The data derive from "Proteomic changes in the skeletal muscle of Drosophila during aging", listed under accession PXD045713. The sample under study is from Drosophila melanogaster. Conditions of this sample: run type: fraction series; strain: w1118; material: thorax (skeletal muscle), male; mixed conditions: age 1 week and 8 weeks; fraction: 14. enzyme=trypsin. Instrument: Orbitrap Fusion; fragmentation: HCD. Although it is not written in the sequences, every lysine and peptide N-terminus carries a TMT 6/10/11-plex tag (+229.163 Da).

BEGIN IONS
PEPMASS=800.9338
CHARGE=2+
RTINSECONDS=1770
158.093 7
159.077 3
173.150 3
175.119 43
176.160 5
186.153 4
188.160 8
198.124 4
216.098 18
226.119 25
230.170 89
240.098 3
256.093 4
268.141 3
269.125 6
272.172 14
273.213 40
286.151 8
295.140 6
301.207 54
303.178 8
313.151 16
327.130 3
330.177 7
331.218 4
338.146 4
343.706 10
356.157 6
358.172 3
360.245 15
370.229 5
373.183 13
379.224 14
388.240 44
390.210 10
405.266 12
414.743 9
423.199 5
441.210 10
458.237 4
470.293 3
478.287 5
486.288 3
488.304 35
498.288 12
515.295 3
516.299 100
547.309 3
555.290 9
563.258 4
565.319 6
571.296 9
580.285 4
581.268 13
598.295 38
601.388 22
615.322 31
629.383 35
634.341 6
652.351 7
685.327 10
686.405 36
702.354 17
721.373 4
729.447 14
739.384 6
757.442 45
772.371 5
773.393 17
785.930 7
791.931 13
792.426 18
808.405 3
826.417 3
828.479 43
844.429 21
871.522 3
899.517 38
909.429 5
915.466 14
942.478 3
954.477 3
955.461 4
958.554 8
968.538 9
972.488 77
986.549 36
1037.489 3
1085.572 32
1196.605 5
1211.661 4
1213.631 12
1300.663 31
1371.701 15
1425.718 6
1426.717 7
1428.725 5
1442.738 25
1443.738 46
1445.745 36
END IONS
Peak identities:
y1-NH3	158.093
int. AS	159.077
y1	175.119
int. PQ-CO	198.124
int. SQ	216.098
int. PQ	226.119
whole tag	230.170
a1	273.213
y2-NH3	286.151
int. SPQ-H2O	295.140
b1	301.207
y2	303.178
int. SPQ	313.151
a2	360.245
b2-H2O	370.229
y3-NH3	373.183
b2	388.240
y3	390.210
int. PQSQ	441.210
y9²⁺	458.237
a3	488.304
b3-H2O	498.288
b3	516.299
y5-NH3	598.295
a4	601.388
y5	615.322
b4	629.383
y6-NH3	685.327
b5	686.405
y6	702.354
a6	729.447
b6	757.442
y7	773.393
parent-H2O²⁺	791.931
parent-NH3²⁺	792.426
y8-H2O	826.417
b7	828.479
y8	844.429
a8	871.522
b8	899.517
y9	915.466
y10-H2O	954.477
y10-NH3	955.461
a9	958.554
b9-H2O	968.538
y10	972.488
b9	986.549
y11	1085.572
y12-NH3	1196.605
b11	1211.661
y12	1213.631
y13	1300.663
Rank 1: ASQIGAAASPQSQR (99%)
PTMs: only the fixed ones; Elemental formula: C63[13C]4H114N21[15N]O23; Error: -0.1 ppm; Share of listed intensity explained: 76%; Bond coverage: 12 of 13; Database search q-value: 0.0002; Source protein: pyridoxal 5'-phosphate synthase (sgll, Q9VHZ5); Protein positions: 149-162; Organism: Drosophila melanogaster; Neutral mass: 1599.853 Da; Residues whose order the peaks leave open: P10-Q11